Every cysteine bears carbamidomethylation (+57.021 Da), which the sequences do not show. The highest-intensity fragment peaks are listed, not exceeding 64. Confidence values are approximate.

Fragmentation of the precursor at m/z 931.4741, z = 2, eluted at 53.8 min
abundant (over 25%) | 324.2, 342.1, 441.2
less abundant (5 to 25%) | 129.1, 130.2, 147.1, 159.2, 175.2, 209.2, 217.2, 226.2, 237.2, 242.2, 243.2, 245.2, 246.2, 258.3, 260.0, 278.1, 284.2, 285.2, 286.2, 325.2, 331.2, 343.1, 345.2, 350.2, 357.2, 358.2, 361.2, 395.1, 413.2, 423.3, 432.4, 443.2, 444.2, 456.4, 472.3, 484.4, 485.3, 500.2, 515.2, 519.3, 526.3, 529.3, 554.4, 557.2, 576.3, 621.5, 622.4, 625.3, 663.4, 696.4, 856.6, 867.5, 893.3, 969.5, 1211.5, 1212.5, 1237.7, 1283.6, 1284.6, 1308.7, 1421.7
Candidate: GFHVIAACLTESGSTALK
P(correct): 0.99
PTMs: only the fixed ones | Calculated mass: 1860.9404 Da | Share of listed intensity explained: 54% | Bond coverage: 13 of 17 | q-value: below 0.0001 | Observed mass: 1860.934 Da
Fragment ions: 129.1 (y1-H2O), 147.1 (y1), 242.2 (y2-H2O), 243.2 (y2-NH3), 260.0 (y2), 324.2 (b3-H2O), 331.2 (y3), 342.1 (b3), 413.2 (a4), 423.3 (b4-H2O), 432.4 (y4), 441.2 (b4), 519.3 (y5), 526.3 (a5), 554.4 (b5), 576.3 (y6), 625.3 (b6), 663.4 (y7), 696.4 (b7), 969.5 (b9), 1237.7 (y12), 1308.7 (y13), 1421.7 (y14)

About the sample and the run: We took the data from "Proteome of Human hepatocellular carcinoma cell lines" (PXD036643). This sample is of Homo sapiens origin. Cells lysed in T-PER with sonication, FASP trypsin digestion, high-pH reversed-phase tip fractionation into six fractions; nanoLC C18 80-min gradient on Orbitrap Fusion Lumos, DDA with HCD and ion-trap MS2. Conditions of this sample: run type: fraction series; strain: HCCLM3; material: cultured cells; health: hepatocellular carcinoma; medium: DMEM with 10% fetal bovine serum; extract: whole-cell lysate tryptic peptides, high-pH reversed-phase fractionated; fraction: 1. The digest was prepared with trypsin. The peptide ions were fragmented by HCD. Fragments were measured at unit resolution, so match them within 0.5 m/z.